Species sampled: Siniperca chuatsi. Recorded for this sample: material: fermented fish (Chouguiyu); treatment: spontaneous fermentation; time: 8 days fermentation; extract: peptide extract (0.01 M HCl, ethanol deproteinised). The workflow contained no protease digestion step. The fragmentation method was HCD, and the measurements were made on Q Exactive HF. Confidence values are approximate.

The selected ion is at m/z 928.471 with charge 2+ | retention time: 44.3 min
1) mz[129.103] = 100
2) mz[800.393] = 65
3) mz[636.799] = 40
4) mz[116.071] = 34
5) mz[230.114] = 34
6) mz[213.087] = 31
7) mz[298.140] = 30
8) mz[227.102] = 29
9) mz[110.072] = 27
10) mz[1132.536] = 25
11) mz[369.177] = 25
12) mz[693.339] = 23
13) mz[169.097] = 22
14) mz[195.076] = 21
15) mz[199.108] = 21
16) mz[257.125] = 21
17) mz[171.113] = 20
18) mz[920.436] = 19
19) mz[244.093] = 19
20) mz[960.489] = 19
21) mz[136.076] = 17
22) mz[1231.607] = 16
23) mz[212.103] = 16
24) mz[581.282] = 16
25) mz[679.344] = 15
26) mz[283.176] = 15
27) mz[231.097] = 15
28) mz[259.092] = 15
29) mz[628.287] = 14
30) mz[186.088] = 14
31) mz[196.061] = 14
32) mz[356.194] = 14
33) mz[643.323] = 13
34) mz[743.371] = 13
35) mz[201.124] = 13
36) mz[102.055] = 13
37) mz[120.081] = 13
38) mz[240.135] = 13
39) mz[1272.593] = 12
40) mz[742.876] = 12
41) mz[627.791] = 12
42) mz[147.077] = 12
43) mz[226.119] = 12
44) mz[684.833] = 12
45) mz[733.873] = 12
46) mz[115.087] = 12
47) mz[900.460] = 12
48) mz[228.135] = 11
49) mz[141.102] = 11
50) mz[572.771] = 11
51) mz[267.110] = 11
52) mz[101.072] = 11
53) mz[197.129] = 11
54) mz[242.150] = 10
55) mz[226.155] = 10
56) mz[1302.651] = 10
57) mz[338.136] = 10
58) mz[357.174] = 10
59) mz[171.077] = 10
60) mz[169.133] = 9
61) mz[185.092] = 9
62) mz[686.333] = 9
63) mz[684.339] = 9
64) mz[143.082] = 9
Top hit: TPGKMQGSLEDQIVAANP, 99%
PTMs: none
Calculated monoisotopic mass: 1854.9146 Da
Backbone bonds with an ion: 9 of 17
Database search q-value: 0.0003
Neutral mass: 1854.927 Da
Order not shown by the fragments: T1-P2, G3-Q6, G7-L9, E10-D11
Peak annotations: 101.072 (immonium Q); 102.055 (immonium E); 116.071 (y1); 171.113 (a2); 199.108 (b2); 212.103 (y2-18); 213.087 (y2-17); 228.135 (a3); 230.114 (y2); 242.150 (internal VAA); 257.125 (internal AAN); 283.176 (internal PGK); 356.194 (internal VAAN); 572.771 (b11(2+)); 627.791 (b12-18(2+)); 628.287 (b12-17(2+)); 636.799 (b12(2+)); 643.323 (b6); 684.339 (b13-18(2+)); 684.833 (b13-17(2+)); 693.339 (b13(2+)); 733.873 (b14-18(2+)); 742.876 (b14(2+)); 743.371 (b14(2+)+i); 900.460 (b9); 1272.593 (b12)
Probable second peptide in the scan: EEPAEAVGDWRKNIED [z=2] - 259.092 (b2); 960.489 (y7); 1132.536 (y9); 1231.607 (y10); 1302.651 (y11)